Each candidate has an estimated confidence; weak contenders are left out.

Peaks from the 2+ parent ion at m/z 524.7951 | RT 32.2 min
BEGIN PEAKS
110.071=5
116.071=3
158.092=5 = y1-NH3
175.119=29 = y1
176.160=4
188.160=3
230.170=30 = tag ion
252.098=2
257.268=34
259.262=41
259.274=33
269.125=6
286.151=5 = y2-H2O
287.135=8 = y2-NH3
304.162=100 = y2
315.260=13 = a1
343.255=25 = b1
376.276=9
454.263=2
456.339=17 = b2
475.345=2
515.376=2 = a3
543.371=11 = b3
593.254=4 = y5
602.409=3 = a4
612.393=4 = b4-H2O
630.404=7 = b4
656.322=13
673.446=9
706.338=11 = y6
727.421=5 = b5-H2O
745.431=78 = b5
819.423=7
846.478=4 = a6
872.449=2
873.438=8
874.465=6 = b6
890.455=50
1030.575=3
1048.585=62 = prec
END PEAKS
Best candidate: (+229.16)-LLSSDER, probability 99%
Mass error: -0.6 ppm
Backbone bonds with an ion: 6 of 6
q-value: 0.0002
Source protein: Coproheme decarboxylase (chdC, P39645)
Position in protein: 33-39
Protein's organism: Bacillus subtilis
Neutral mass: 1047.576 Da

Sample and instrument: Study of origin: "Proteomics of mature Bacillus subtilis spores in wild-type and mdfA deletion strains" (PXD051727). The sample was taken from Bacillus subtilis PY79. Recorded for this sample: strain: PY79; material: mature spores; extract: high pH reversed-phase peptide fraction; fraction: 2. The sample was digested using trypsin. What were the spectra measured on? Orbitrap Fusion.